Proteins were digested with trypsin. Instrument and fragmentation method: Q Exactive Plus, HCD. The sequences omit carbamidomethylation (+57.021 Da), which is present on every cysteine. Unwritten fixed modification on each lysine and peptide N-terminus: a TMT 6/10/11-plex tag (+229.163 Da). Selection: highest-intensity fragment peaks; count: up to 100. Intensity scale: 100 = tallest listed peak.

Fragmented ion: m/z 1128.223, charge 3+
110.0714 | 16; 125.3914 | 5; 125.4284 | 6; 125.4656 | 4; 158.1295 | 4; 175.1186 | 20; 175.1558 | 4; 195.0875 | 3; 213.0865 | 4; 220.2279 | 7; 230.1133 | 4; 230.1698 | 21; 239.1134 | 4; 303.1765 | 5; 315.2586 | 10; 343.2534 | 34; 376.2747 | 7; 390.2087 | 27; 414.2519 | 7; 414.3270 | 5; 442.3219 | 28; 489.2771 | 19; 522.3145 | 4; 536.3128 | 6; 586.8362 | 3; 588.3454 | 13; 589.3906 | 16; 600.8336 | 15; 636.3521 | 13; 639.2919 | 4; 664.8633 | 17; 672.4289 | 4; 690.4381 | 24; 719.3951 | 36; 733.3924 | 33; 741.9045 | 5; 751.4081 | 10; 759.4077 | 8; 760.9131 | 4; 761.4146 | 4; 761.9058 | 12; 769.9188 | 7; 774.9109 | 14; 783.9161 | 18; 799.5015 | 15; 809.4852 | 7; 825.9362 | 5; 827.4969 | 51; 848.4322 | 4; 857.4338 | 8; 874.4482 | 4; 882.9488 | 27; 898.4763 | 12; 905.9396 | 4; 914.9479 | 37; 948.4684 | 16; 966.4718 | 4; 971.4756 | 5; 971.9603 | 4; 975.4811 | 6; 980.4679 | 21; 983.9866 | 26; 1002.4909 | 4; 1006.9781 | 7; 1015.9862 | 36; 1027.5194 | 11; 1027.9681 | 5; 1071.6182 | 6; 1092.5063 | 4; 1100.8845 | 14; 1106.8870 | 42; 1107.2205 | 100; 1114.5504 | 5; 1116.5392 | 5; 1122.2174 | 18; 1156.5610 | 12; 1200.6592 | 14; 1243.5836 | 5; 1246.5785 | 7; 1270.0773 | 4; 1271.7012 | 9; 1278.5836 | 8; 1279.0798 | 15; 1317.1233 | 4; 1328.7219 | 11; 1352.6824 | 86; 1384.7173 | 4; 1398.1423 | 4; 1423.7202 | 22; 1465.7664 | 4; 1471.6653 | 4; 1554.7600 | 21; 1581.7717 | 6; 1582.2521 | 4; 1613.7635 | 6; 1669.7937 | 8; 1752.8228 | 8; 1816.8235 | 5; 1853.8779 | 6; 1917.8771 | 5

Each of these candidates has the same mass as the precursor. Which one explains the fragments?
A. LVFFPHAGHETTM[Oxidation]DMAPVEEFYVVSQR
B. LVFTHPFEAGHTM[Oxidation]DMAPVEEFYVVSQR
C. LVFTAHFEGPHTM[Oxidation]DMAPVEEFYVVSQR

Candidate B: LVFTHPFEAGHTM[Oxidation]DMAPVEEFYVVSQR. For the b and y ions, the match counts are 26 for A, 39 for B and 30 for C.

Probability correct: 99%
Fragment assignments: 175.1186 -> y1+, 303.1765 -> y2+, 390.2087 -> y3+, 489.2771 -> y4+, 588.3454 -> y5+, 751.4081 -> y6+, 898.4763 -> y7+, 1027.5194 -> y8+, 1156.5610 -> y9+, 1352.6824 -> y11+, 1423.7202 -> y12+, 1554.7600 -> y13+, 1669.7937 -> y14+, 1816.8235 -> y15+, 1917.8771 -> y16+, 1027.9681 -> y17++, 1278.5836 -> y22++, 343.2534 -> b1+, 442.3219 -> b2+, 589.3906 -> b3+, 690.4381 -> b4+, 827.4969 -> b5+, 414.2519 -> b5++, 1071.6182 -> b7+, 536.3128 -> b7++, 1200.6592 -> b8+, 600.8336 -> b8++, 1271.7012 -> b9+, 636.3521 -> b9++, 1328.7219 -> b10+, 664.8633 -> b10++, 1465.7664 -> b11+, 733.3924 -> b11++, 783.9161 -> b12++, 857.4338 -> b13++, 914.9479 -> b14++, 980.4679 -> b15++, 1015.9862 -> b16++, 1398.1423 -> b22++, 1752.8228 -> y15-CH4SO+, 1853.8779 -> y16-CH4SO+, 1246.5785 -> y22-CH4SO++, 1270.0773 -> y22-NH3++, 672.4289 -> b4-H2O+, 809.4852 -> b5-H2O+, 774.9109 -> b12-H2O++, 848.4322 -> b13-H2O++, 905.9396 -> b14-H2O++, 1006.9781 -> b16-H2O++, 315.2586 -> a1+, 414.3270 -> a2+, 799.5015 -> a5+, 1106.8870 -> prec-CH4SO+++, 1122.2174 -> prec-H2O+++, 195.0875 -> int. GH, 239.1134 -> int. TH, 639.2919 -> int. PFEAGH, 110.0714 -> immonium H, 230.1698 -> whole tag, 1107.2205 -> prec-CH4SO+++ M+1, 1279.0798 -> y22++ M+1